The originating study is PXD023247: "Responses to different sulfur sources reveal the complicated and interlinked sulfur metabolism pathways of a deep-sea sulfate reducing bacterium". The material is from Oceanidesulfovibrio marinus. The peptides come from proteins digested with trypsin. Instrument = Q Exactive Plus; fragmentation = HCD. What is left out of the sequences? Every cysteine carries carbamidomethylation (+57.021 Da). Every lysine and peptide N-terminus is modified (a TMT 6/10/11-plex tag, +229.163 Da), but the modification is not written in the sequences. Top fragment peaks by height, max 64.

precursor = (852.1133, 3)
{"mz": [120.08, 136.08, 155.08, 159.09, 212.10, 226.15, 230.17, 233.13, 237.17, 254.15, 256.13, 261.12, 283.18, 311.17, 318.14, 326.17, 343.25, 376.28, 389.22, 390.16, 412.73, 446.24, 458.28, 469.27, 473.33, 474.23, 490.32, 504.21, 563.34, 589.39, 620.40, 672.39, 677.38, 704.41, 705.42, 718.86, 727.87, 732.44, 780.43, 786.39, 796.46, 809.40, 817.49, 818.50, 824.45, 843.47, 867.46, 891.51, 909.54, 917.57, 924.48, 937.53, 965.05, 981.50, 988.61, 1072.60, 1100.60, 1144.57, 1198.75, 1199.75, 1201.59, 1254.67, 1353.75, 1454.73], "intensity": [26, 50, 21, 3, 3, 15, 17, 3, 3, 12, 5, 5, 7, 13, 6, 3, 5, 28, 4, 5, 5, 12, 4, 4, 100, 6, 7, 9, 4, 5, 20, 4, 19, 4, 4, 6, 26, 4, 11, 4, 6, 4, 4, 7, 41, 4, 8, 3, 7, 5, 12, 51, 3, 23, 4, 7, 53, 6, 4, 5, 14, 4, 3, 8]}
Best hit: IGYNFIYPGVGYGGSCFPK (prob. 99%)
Modified residues: only the fixed ones; Monoisotopic mass: 2553.3132 Da; Precursor mass error: +1.9 ppm; Intensity explained: 81%; Backbone bonds with an ion: 16 of 18; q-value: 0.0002; Order taken from the database: G2-Y3, P8-G9
Interpreted peaks: y2+ (473.33), b7+ (1100.60), b6+ (937.53), Imm-Y (136.08), b5+ (824.45), y1+ (376.28), Imm-F (120.08), y12++ (727.87), y7+ (981.50), internal-PG (155.08), y3+ (620.40), b4+ (677.38), cleaved tag (230.17), y9+ (1201.59), internal-PGVG (311.17), internal-PGV (254.15), y6+ (924.48), y4+ (780.43), y12+ (1454.73), y5+ (867.46), a6+ (909.54), a7+ (1072.60), y12-H2O++ (718.86), internal-PGVGY (474.23), internal-YPG (318.14), a5+ (796.46), y8+ (1144.57), internal-YP (261.12), b1+ (343.25), b3+ (563.34), y13++ (809.40), b9+ (1254.67), internal-YP-CO (233.13), b10+ (1353.75), y2++ (237.17)